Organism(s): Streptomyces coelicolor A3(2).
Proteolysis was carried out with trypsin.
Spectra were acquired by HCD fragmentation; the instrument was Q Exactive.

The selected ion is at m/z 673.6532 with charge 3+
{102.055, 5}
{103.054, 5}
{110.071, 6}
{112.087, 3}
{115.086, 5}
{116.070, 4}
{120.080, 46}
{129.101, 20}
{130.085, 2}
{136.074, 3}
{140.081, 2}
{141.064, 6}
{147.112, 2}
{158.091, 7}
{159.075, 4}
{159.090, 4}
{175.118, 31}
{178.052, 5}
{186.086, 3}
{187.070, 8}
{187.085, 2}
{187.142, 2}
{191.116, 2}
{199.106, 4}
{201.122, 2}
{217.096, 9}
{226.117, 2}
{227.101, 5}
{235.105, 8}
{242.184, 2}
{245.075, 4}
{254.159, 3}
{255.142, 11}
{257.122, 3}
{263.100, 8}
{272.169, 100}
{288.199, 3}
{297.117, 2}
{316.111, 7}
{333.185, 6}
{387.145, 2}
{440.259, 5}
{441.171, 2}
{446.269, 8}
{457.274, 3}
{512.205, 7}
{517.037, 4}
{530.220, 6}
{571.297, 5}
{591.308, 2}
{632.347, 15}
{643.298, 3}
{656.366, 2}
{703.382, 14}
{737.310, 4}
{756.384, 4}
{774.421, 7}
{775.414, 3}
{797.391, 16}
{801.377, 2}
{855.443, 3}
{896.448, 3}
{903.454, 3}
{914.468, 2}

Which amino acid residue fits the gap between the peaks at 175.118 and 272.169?
Difference 97.051, in line with proline (P) (residue mass 97.053).

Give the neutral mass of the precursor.
Evaluating 3 × (m/z − 1.00728) gives 2017.938 Da.

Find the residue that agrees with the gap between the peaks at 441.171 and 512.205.
The gap equals 71.034 and corresponds to alanine (A), which has a residue mass of 71.037.

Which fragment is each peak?
y1 +R = 175.118; y2 +P = 272.169; y4 +PA = 440.259; y5 +M = 571.297; y7 +PE = 797.391; y8 +V = 896.448; b4 = 441.171; b5 +A = 512.205; b7 +PQ = 737.310; y1-NH3 = 158.091; y2-H2O = 254.159; y2-NH3 = 255.142; internal DA-CO = 159.075; internal DA = 187.070; internal PE-CO = 199.106; internal VT = 201.122; internal PQ = 226.117; internal PE = 227.101; imm(E) = 102.055; imm(H) = 110.071; imm(R-NH3) = 112.087

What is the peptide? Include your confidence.
* STHDAPQVTADVPEMPAPR, probability 0.99

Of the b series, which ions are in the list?
b4, b5 and b7.